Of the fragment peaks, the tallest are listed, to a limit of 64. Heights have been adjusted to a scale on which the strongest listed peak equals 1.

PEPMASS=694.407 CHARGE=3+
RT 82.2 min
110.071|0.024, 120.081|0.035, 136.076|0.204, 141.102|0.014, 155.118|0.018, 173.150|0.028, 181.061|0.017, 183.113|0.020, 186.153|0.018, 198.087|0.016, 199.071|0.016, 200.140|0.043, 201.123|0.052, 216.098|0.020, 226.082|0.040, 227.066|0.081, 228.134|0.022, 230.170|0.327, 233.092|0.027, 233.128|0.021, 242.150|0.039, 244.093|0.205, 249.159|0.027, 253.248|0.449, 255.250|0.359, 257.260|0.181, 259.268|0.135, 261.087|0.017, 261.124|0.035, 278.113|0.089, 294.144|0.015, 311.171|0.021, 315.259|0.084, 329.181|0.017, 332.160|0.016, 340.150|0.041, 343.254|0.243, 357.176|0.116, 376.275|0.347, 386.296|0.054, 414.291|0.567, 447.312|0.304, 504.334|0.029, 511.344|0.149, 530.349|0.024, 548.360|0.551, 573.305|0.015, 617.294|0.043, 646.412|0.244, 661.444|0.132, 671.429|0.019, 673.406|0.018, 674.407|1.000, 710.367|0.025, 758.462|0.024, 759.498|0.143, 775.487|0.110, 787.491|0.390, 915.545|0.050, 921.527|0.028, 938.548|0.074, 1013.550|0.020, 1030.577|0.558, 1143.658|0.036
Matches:
1. [+229.1629]-LAPYIQDIYNITAK[+229.1629] [almost certain, 99%]
Chemical formula: C92[13C]8H159N19[15N]2O26; Calculated monoisotopic mass: 2080.1974 Da; Bonds covered: 13 of 13; Source protein: Importin subunit beta-1 (KIW84_052354, A0A9D5AHA8); Neutral mass: 2080.199 Da; Residues the ladder does not order: none
Peak labels: 376.28 (y1), 447.31 (y2), 548.36 (y3), 661.44 (y4), 775.49 (y5), 938.55 (y6), 343.25 (b1), 414.29 (b2), 511.34 (b3), 674.41 (b4), 787.49 (b5), 915.55 (b6), 1030.58 (b7), 1143.66 (b8), 530.35 (y3-H2O), 758.46 (y5-NH3), 921.53 (y6-NH3), 1013.55 (b7-NH3), 315.26 (a1), 386.30 (a2), 646.41 (a4), 759.50 (a5), 200.14 (int. NI-CO), 216.10 (int. QD-CO), 228.13 (int. NI), 233.13 (int. PY-CO), 242.15 (int. IQ), 244.09 (int. QD), 261.12 (int. PY), 278.11 (int. YN), 311.17 (int. NIT-H2O), 329.18 (int. NIT), 332.16 (int. APY), 357.18 (int. IQD), 617.29 (int. PYIQD), 136.08 (Y immonium), 230.17 (intact tag)

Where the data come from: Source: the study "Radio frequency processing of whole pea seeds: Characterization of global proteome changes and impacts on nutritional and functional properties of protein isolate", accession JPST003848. Biological source: Lathyrus oleraceus subsp. oleraceus. Sample conditions: material: seed protein isolate. The peptides come from proteins digested with trypsin. MS used: Q Exactive.